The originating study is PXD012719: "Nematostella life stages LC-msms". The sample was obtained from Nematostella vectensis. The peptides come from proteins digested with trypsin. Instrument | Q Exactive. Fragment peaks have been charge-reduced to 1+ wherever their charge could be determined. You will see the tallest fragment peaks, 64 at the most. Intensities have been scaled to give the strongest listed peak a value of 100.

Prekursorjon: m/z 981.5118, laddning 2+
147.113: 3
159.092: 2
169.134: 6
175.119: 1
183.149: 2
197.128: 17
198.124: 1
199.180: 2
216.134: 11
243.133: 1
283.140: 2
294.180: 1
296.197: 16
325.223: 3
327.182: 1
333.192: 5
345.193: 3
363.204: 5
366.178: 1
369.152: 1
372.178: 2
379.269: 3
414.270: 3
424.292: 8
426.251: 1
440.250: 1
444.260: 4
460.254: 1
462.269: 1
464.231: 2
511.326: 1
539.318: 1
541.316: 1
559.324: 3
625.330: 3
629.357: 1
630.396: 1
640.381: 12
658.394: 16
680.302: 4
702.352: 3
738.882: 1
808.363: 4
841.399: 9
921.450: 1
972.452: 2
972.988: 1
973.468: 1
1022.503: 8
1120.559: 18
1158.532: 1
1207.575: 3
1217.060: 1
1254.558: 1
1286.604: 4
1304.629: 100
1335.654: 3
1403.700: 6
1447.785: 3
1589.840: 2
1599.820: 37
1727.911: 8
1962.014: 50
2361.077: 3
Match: FSKPVVPGQTIQTDMWK, secure
Mods: none | Molecular formula: C90H140N22O25S | Precursor error: +0.5 ppm | Share of listed intensity explained: 82% | Bond coverage: 13 of 16 | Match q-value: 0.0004 | Source protein: Peroxisomal multifunctional enzyme type 2 (NEMVEDRAFT_v1g217427, A7STV7) | Position in protein: 555-571 | Order not fixed by the main ion series: F1-S2, G8-Q9, T13-D14
Peak annotations:
147.113 y1
159.092 immonium W
169.134 int. PV-CO
197.128 int. PV
198.124 int. SK-H2O
216.134 int. SK
283.140 int. PGQ
296.197 int. PVV
325.223 int. KPV
333.192 y2
345.193 b3-H2O
363.204 b3
424.292 int. KPVV
460.254 b4
464.231 y3
541.316 b5-H2O
559.324 b5
625.330 int. PGQTIQ
630.396 a6
640.381 b6-H2O
658.394 b6
680.302 y5
702.352 y12²⁺
808.363 y6
921.450 y7
972.988 p-NH3²⁺
1022.503 y8
1207.575 y10
1286.604 y11-H2O
1304.629 y11
1403.700 y12
1599.820 y14
1727.911 y15
1962.014 p